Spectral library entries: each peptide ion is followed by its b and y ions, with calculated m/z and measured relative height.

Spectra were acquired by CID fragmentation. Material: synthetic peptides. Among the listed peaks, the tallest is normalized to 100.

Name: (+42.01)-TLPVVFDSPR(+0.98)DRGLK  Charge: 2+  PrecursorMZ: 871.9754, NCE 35
929.516	100 <y8>
743.904	81 <y13²⁺>
1191.612	44 <y10>
473.319	38 <y4>
588.346	38 <y5>
552.339	32 <b5>
842.484	31 <y7>
1044.543	31 <y9>
453.271	26 <b4>
800.446	21 <y14²⁺>
645.844	20 <y11²⁺>
798.923	18 <b14²⁺>
699.408	16 <b6>
354.202	14 <b3>
1290.680	12 <y11>
901.467	10 <b8>
1596.838	10 <b14>
745.432	9 <y6>
1486.801	9 <y13>
713.870	8 <b12²⁺>
465.262	7 <y8²⁺>
596.309	6 <y10²⁺>
742.381	6 <b13²⁺>
814.435	6 <b7>
1389.749	6 <y12>
317.218	4 <y3>
1483.754	4 <b13>
695.378	3 <y12²⁺>
1155.604	3 <b10>
1426.733	3 <b12>
578.306	2 <b10²⁺>
635.819	2 <b11²⁺>
998.519	2 <b9>
1270.631	2 <b11>
257.150	1 <b2>

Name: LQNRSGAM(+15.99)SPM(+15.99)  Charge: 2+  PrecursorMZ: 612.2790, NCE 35
961.452	100 <b9>
263.106	82 <y2>
874.420	81 <b8>
350.138	46 <y3>
982.408	28 <y9>
727.385	27 <b7>
512.294	22 <b4>
497.173	20 <y4>
568.211	18 <y5>
529.756	14 <b10²⁺>
656.347	14 <b6>
599.326	12 <b5>
712.264	12 <y7>
555.737	9 <y10²⁺>
242.150	7 <b2>
356.193	7 <b3>
625.232	5 <y6>
868.365	5 <y8>
434.686	2 <y8²⁺>
1110.467	1 <y10>

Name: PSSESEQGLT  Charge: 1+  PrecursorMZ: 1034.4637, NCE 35
915.405	100 <b9>
745.300	32 <b7>
802.321	13 <b8>
617.241	12 <b6>
401.167	8 <b4>
634.304	7 <y6>
488.199	5 <b5>
850.379	3 <y8>
418.230	2 <y4>

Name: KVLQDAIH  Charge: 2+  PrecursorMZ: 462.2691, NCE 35
768.461	100 <b7>
696.367	84 <y6>
156.077	67 <y1>
795.436	60 <y7>
340.198	23 <y3>
584.340	21 <b5>
455.225	16 <y4>
583.283	14 <y5>
341.255	10 <b3>
228.171	9 <b2>
398.222	9 <y7²⁺>
655.377	7 <b6>
269.161	6 <y2>
384.734	6 <b7²⁺>
328.192	1 <b6²⁺>

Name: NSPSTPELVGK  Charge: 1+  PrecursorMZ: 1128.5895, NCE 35
927.515	100 <y9>
642.382	82 <y6>
925.463	35 <b9>
1014.547	17 <y10>
743.430	11 <y7>
826.394	8 <b8>
416.287	7 <y4>
982.484	7 <b10>
830.462	4 <y8>
713.310	3 <b7>

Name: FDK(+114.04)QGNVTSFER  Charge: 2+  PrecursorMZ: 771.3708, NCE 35
640.323	100 <y10²⁺>
909.442	88 <y8>
639.310	86 <y5>
538.262	45 <y4>
1037.501	41 <y9>
738.378	39 <y6>
505.241	28 <b3>
633.299	25 <b4>
903.432	22 <b7>
451.230	20 <y3>
697.837	20 <y11²⁺>
852.421	19 <y7>
1004.480	16 <b8>
690.321	10 <b5>
304.162	9 <y2>
426.714	9 <y7²⁺>
1367.623	8 <b11>
804.363	7 <b6>
1091.512	7 <b9>
1238.580	6 <b10>
684.315	4 <b11²⁺>
519.254	3 <y9²⁺>
452.220	2 <b7²⁺>
502.743	2 <b8²⁺>
1394.666	2 <y11>
369.693	1 <y6²⁺>
402.685	1 <b6²⁺>
546.259	1 <b9²⁺>
1279.639	1 <y10>

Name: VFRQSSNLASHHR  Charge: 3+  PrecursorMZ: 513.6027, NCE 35
536.269	100 <y4>
607.306	100 <y5>
504.752	91 <y9²⁺>
502.270	67 <b9²⁺>
449.237	47 <y3>
466.751	44 <b8²⁺>
819.411	40 <b7>
682.845	37 <b12²⁺>
312.178	30 <y2>
720.390	28 <y6>
304.157	25 <y5²⁺>
410.209	25 <b7²⁺>
646.832	25 <y11²⁺>
175.119	19 <y1>
614.315	18 <b11²⁺>
268.638	16 <y4²⁺>
360.699	14 <y6²⁺>
225.122	12 <y3²⁺>
403.245	12 <b3>
417.720	12 <y7²⁺>
705.368	12 <b6>
932.495	12 <b8>
545.786	11 <b10²⁺>
531.304	9 <b4>
568.781	9 <y10²⁺>
618.336	9 <b5>
1003.532	9 <b9>
461.236	5 <y8²⁺>
834.433	5 <y7>
1090.564	5 <b10>
202.126	4 <b3²⁺>
247.144	2 <b2>
1227.623	2 <b11>

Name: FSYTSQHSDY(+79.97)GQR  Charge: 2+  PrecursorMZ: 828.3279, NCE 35
805.288	100 <y6>
603.229	64 <y4>
711.278	60 <y11²⁺>
1053.427	59 <b9>
942.347	56 <y7>
754.794	36 <y12²⁺>
1157.437	32 <y9>
851.368	27 <b7>
714.309	23 <b6>
629.746	20 <y10²⁺>
499.219	19 <b4>
741.272	17 <b12²⁺>
938.400	14 <b8>
718.256	13 <y5>
527.217	12 <b9²⁺>
360.199	11 <y3>
1481.537	11 <b12>
648.732	8 <b10²⁺>
1258.485	8 <y10>
579.222	7 <y9²⁺>
303.178	6 <y2>
535.706	6 <y8²⁺>
398.171	5 <b3>
471.677	5 <y7²⁺>
1296.457	5 <b10>
677.243	4 <b11²⁺>
1508.580	4 <y12>
586.251	3 <b5>
403.147	2 <y6²⁺>
426.188	2 <b7²⁺>

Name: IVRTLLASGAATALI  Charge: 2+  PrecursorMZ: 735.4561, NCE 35
613.367	100 <b13²⁺>
669.909	72 <b14²⁺>
1225.726	38 <b13>
767.514	29 <b7>
577.848	26 <b12²⁺>
1053.641	24 <b11>
696.477	22 <b6>
703.398	18 <y8>
982.604	18 <b10>
1154.689	16 <b12>
854.546	14 <b8>
774.436	12 <y9>
583.393	11 <b5>
245.186	8 <y2>
369.261	7 <b3>
527.324	7 <b11²⁺>
616.366	7 <y7>
417.271	5 <y4>
887.520	5 <y10>
488.308	4 <y5>
911.567	4 <b9>
316.223	3 <y3>
470.309	3 <b4>
491.806	3 <b10²⁺>
678.914	3 <y14²⁺>
1101.651	3 <y12>
1338.810	3 <b14>
1257.753	1 <y13>

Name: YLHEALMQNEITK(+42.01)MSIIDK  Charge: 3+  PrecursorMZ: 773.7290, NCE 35
977.534	100 <y8>
706.380	70 <y6>
615.285	69 <b10²⁺>
575.340	54 <y5>
1029.524	45 <b17²⁺>
671.827	38 <b11²⁺>
1090.618	36 <y9>
489.270	34 <y8²⁺>
872.923	34 <b14²⁺>
1087.037	34 <b18²⁺>
488.308	31 <y4>
876.486	31 <y7>
916.440	31 <b15²⁺>
807.403	30 <b13²⁺>
722.350	29 <b12²⁺>
375.224	27 <y3>
545.812	19 <y9²⁺>
731.385	18 <y12²⁺>
727.377	17 <b6>
972.982	17 <b16²⁺>
1229.562	17 <b10>
262.140	15 <y2>
667.355	15 <y11²⁺>
858.418	15 <b7>
986.476	15 <b8>
1022.016	14 <y17²⁺>
550.763	11 <b9²⁺>
953.487	10 <y16²⁺>
1078.558	10 <y18²⁺>
614.293	8 <b5>
796.905	8 <y13²⁺>
1342.646	8 <b11>
1333.703	7 <y11>
438.747	6 <y7²⁺>
493.742	5 <b8²⁺>
543.256	5 <b4>
853.447	5 <y14²⁺>
888.965	5 <y15²⁺>
1100.519	5 <b9>
1219.660	5 <y10>
414.214	4 <b3>
610.334	3 <y10²⁺>
272.132	2 <b4²⁺>
429.713	2 <b7²⁺>
288.174	1 <y5²⁺>
307.650	1 <b5²⁺>
1443.694	1 <b12>

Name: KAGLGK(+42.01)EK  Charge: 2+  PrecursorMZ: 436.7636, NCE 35
744.425	100 <y7>
673.388	58 <y6>
427.266	27 <b5>
503.282	25 <y4>
726.414	23 <b7>
147.113	11 <y1>
597.372	11 <b6>
616.366	11 <y5>
372.716	8 <y7²⁺>
200.139	6 <b2>
370.245	6 <b4>
363.711	5 <b7²⁺>
276.155	4 <y2>
185.626	3 <b4²⁺>
257.161	3 <b3>
299.190	3 <b6²⁺>
308.687	3 <y5²⁺>
337.198	2 <y6²⁺>
446.261	2 <y3>

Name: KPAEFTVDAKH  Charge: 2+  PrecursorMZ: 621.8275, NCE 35
1087.578	100 <b10>
888.446	40 <b8>
557.780	26 <y10²⁺>
959.483	19 <b9>
573.303	18 <b5>
544.293	14 <b10²⁺>
355.209	11 <y3>
1114.553	9 <y10>
226.155	8 <b2>
817.420	8 <y7>
569.304	7 <y5>
1017.500	6 <y9>
470.236	5 <y4>
946.463	5 <y8>
426.235	4 <b4>
670.352	4 <y6>
773.419	4 <b7>
285.156	2 <y5²⁺>
297.192	2 <b3>
337.679	2 <b6²⁺>
409.214	2 <y7²⁺>
444.727	2 <b8²⁺>
473.735	2 <y8²⁺>
674.351	2 <b6>
284.172	1 <y2>
509.254	1 <y9²⁺>

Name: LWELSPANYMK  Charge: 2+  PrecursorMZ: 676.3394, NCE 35
1052.508	100 <y9>
810.381	89 <y7>
723.349	88 <y6>
923.466	55 <y8>
300.171	46 <b2>
542.297	40 <b4>
429.213	39 <b3>
629.329	36 <b5>
619.797	9 <y10²⁺>
555.260	5 <y4>
1205.566	5 <b10>
441.217	4 <y3>
911.462	4 <b8>
405.694	3 <y7²⁺>
797.419	3 <b7>
1074.526	3 <b9>
278.153	2 <y2>
526.758	2 <y9²⁺>
626.297	2 <y5>
726.382	1 <b6>